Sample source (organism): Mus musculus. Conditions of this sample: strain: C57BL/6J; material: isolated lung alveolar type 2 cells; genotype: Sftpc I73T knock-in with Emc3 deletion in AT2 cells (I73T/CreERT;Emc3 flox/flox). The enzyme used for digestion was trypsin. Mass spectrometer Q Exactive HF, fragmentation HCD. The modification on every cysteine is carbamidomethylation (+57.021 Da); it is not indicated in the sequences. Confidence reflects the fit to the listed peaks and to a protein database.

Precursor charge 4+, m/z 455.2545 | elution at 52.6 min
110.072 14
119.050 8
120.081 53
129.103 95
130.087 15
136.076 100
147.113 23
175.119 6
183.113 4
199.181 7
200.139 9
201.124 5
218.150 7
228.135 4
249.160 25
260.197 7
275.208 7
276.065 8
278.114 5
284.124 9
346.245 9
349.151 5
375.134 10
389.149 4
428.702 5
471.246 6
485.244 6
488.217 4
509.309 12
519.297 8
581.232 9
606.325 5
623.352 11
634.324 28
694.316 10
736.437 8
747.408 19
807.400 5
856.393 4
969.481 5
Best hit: FKAEHDQLLLNYAKK [very high, 99%]
Modifications: none
Calculated mass: 1816.9836 Da
From protein: Lamin-B1 (Lmnb1, P14733)
Organism: Mus musculus
Measured neutral mass: 1816.989 Da
Annotation:
- y1, 147.113
- y2, 275.208
- y3, 346.245
- y4, 509.309
- y5, 623.352
- y6, 736.437
- b7, 856.393
- b7++, 428.702
- b8, 969.481
- b8++, 485.244
- y1-H2O, 129.103
- y1-NH3, 130.087
- y5-NH3, 606.325
- int(KA), 200.139
- int(LN), 228.135
- int(NY), 278.114
- int(NYA), 349.151
- Imm-H, 110.072
- Imm-F, 120.081
- Imm-Y, 136.076